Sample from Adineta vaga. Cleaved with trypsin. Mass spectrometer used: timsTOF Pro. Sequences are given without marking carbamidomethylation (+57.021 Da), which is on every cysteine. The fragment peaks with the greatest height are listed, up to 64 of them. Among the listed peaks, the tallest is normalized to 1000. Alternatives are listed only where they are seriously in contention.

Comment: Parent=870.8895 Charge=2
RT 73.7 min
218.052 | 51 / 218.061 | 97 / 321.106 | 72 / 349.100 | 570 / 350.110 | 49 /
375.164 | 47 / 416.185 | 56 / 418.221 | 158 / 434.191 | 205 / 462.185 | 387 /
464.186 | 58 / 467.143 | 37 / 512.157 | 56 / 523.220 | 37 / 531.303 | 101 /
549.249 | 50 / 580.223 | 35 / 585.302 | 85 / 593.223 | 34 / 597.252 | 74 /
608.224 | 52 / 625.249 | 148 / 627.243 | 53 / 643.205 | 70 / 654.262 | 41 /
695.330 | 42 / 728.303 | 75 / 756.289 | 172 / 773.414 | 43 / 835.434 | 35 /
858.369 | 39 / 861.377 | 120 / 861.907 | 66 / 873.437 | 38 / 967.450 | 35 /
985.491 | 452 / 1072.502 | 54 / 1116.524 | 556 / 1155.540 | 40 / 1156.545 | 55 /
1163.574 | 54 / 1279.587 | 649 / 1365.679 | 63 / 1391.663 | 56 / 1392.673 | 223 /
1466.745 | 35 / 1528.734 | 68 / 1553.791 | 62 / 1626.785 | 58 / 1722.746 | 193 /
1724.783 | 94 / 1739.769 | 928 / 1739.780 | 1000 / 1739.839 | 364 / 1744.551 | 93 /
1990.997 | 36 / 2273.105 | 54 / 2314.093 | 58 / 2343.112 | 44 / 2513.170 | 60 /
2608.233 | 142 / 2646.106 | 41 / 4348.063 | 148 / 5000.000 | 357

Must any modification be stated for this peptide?
No, there is none to report.

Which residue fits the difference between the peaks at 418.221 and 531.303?
The separation is 113.082, consistent with leucine or isoleucine (L/I) at residue mass 113.084.

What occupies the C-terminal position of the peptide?
Arginine (R)

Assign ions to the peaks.
418.221 y3 +GWR, 531.303 y4 +L, 773.414 y6 +NQ, 985.491 y8 +DP, 1116.524 y9 +M, 1279.587 y10 +Y, 1392.673 y11 +I, 218.061 b2 +CG, 349.100 b3 +M, 462.185 b4 +I, 625.249 b5 +Y, 756.289 b6 +M, 321.106 a3, 434.191 a4, 597.252 a5, 523.220 int(IYMD)

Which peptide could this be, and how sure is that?
1. CGMIYMDPNQLGWR	99%